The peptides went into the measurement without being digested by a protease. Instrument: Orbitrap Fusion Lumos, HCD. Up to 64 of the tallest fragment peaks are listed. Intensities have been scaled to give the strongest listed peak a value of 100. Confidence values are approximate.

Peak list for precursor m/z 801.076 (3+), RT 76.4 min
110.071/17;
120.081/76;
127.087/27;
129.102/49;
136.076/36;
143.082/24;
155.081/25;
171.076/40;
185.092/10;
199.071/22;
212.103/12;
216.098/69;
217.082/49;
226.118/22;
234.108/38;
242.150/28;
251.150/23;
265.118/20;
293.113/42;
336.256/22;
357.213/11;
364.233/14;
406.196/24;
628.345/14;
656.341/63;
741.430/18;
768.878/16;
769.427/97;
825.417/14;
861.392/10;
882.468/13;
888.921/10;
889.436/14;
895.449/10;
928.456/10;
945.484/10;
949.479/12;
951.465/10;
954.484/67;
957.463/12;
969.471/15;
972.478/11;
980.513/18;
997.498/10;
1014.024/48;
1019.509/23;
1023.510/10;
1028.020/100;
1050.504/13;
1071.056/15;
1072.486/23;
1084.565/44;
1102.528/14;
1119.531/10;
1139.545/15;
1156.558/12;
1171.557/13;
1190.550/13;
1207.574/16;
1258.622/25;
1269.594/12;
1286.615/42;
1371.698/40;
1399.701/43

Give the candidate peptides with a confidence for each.
  YEILHLPNLTEEQRNGFIQS, probability 0.99

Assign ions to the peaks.
234.108 [y2 +QS], 949.479 [y8], 1207.574 [y10 +EE], 293.113 [b2 +YE], 406.196 [b3 +I], 656.341 [b5 +LH], 769.427 [b6 +L], 980.513 [b8 +PN], 954.484 [b16^2], 1028.020 [b17^2 +F], 1084.565 [b18^2 +I], 216.098 [y2-H2O], 217.082 [y2-NH3], 1190.550 [y10-NH3], 945.484 [b16-H2O^2], 1019.509 [b17-NH3^2], 265.118 [a2], 628.345 [a5], 741.430 [a6], 212.103 [int. PN], 242.150 [int. IQ], 251.150 [int. LH], 364.233 [int. ILH], 110.071 [imm(H)], 120.081 [imm(F)], 136.076 [imm(Y)]

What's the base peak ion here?
m/z 1028.020 is due to b17^2, that is, the first 17 residues (YEILHLPNLTEEQRNGF), charge 2+.

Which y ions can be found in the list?
y2, y8 and y10.